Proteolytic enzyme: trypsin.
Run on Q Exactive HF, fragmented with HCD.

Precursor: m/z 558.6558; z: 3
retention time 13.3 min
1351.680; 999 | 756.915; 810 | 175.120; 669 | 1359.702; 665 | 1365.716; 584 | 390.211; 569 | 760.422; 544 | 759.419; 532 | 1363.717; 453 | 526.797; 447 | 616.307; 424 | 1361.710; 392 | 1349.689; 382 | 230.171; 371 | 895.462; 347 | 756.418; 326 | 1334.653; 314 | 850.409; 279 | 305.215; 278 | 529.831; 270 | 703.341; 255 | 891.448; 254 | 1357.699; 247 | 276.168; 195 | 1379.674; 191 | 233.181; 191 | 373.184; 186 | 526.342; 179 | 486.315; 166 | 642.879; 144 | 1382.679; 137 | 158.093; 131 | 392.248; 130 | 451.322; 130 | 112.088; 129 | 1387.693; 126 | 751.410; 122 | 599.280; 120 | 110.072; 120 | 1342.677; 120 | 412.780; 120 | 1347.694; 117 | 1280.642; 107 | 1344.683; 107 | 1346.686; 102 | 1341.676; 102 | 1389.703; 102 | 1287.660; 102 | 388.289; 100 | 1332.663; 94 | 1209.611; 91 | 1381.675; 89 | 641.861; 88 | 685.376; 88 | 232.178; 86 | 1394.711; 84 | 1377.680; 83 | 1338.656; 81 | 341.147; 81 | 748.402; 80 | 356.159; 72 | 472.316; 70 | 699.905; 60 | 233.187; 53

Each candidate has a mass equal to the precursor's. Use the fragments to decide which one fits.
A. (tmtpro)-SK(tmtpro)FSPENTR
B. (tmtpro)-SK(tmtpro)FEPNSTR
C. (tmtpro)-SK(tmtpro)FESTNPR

(tmtpro)-SK(tmtpro)FSPENTR (A). Matching the b and y ions to the spectrum gives 13 for A, 9 for B and 7 for C.

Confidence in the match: confident, 99%
Peak assignments:
mz,ion
175.12,y1 +R
276.17,y2 +T
390.21,y3 +N
616.31,y5 +PE
703.34,y6 +S
850.41,y7 +F
641.86,y8^2 +K(tmtpro)
392.25,b1 +(tmtpro)-S
412.78,b2^2 +K(tmtpro)
486.32,b3^2 +F
529.83,b4^2 +S
642.88,b6^2 +PE
699.91,b7^2 +N
158.09,y1-17
373.18,y3-17
599.28,y5-17
341.15,int PEN
112.09,imm. R-17
305.22,intact tag